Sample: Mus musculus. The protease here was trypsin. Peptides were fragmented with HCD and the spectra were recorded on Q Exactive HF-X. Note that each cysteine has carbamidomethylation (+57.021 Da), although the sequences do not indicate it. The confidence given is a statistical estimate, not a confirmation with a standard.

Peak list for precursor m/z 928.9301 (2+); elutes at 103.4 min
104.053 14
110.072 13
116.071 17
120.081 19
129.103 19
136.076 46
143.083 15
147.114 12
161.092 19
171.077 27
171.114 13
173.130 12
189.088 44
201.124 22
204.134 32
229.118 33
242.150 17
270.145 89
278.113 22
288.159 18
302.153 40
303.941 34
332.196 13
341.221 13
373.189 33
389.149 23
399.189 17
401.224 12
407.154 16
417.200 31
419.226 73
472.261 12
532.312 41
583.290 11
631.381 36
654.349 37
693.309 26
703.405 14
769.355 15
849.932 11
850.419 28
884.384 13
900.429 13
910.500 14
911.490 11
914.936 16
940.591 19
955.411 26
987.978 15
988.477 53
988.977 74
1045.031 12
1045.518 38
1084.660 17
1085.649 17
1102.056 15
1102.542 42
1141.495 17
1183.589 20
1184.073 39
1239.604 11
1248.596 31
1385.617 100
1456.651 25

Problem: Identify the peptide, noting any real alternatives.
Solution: VAMVAPFWADADFSSSR
Reliability: 90%

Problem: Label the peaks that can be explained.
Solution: y5 = 583.290, y7 = 769.355, y8 = 884.384, y9 = 955.411, y10 = 1141.495, y12 = 1385.617, y12(2+) = 693.309, y13 = 1456.651, b2 = 171.114, b3 = 302.153, b4 = 401.224, b5 = 472.261, imm M = 104.053, imm F = 120.081

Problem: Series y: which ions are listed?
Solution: y5, y7, y8, y9, y10, y12 and y13.

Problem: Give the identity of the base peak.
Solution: At m/z 1385.617: y12, corresponding to the last 12 residues (PFWADADFSSSR), charge 1+.

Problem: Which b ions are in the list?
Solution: b2, b3, b4 and b5.